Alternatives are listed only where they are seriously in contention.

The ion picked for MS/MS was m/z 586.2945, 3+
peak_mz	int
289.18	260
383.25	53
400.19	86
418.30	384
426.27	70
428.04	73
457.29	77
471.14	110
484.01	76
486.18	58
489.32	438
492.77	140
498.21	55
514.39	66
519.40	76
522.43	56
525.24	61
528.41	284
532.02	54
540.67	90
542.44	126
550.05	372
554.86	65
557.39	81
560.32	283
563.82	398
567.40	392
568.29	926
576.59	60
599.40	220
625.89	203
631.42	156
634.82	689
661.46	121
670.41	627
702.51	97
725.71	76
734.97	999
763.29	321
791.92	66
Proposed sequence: GRGLGGESGAAAAAAAAEGGR (50%); GRGIGGESGAAAAAAAAEGGR (50%)
Precursor neutral mass: 1755.862 Da
Fragment annotation (first sequence):
  289.18 y3
  400.19 y4-H2O
  418.30 y4
  457.29 b11 2+
  489.32 y5
  492.77 b12 2+
  498.21 b6
  519.40 b13-H2O 2+
  522.43 y13 2+
  528.41 b13 2+
  554.86 b14-H2O 2+
  560.32 y6
  563.82 b14 2+
  567.40 y20 3+
  599.40 b15 2+ or a7
  625.89 b16-H2O 2+
  631.42 y7
  634.82 b16 2+
  661.46 b17-H2O 2+
  670.41 b17 2+
  702.51 y8
  734.97 b18 2+
  763.29 b19 2+
  791.92 b20 2+

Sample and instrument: Source organism: Trichonephila clavipes. Recorded for this sample: material: dragline silk. The enzyme used for digestion was trypsin. Instrument used: LTQ Orbitrap. Fragment masses are of low resolution, good to about 0.5 m/z.